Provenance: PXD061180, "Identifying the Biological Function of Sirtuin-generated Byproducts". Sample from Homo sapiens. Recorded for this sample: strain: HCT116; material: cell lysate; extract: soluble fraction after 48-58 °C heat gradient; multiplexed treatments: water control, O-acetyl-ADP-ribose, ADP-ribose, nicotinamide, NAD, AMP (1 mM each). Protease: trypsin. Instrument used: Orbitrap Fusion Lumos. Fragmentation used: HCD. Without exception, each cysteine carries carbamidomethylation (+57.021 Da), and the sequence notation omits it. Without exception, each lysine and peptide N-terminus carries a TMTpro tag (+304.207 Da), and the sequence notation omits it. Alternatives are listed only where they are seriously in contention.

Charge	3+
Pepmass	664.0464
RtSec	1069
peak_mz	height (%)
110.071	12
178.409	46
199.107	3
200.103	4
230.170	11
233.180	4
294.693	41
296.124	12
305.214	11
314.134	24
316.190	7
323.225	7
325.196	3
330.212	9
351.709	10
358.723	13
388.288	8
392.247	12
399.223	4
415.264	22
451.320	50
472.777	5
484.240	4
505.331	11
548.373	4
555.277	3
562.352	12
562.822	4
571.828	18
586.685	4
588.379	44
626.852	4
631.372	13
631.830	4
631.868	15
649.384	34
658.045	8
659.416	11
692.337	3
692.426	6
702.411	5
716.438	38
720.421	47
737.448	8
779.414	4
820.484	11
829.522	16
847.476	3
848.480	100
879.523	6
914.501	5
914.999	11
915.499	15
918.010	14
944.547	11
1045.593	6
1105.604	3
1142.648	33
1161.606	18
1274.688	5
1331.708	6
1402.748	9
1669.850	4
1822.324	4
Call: SLGSAQPTDLGAHK
Match probability: 99%
Chemical formula: C74[13C]14H146N20[15N]4O27; Precursor error: +1.7 ppm; Intensity explained: 77%; Cleavages seen: 13 of 13; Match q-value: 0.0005; Protein match: Interferon regulatory factor 2-binding protein 2 (IRF2BP2, Q7Z5L9); Taxon: Homo sapiens; Neutral mass: 1989.117 Da; Specificity: one end was not made by the enzyme; Order not fixed by the main ion series: none
Fragment matches: {"immonium H": 110.071, "internal PT": 199.107, "internal AQ": 200.103, "y(2)++": 294.693, "internal PTD-H2O": 296.124, "tag ion": 305.214, "internal PTD": 314.134, "y(3)++": 330.212, "y(4)++": 358.723, "b(1)": 392.247, "y(5)++": 415.264, "y(1)": 451.320, "y(6)++": 472.777, "internal PTDLG": 484.240, "b(2)": 505.331, "internal PTDLGA": 555.277, "b(3)": 562.352, "y(8)-H2O++": 562.822, "y(8)++": 571.828, "y(2)": 588.379, "y(9)-H2O++": 626.852, "b(4)-H2O": 631.372, "b(4)": 649.384, "p-H2O+++": 658.045, "y(3)": 659.416, "a(5)": 692.426, "b(5)-H2O": 702.411, "y(4)": 716.438, "b(5)": 720.421, "a(6)": 820.484, "y(5)": 829.522, "b(6)": 848.480, "y(6)": 944.547, "y(7)": 1045.593, "y(8)": 1142.648, "b(9)": 1161.606, "b(10)": 1274.688, "b(11)": 1331.708, "b(12)": 1402.748}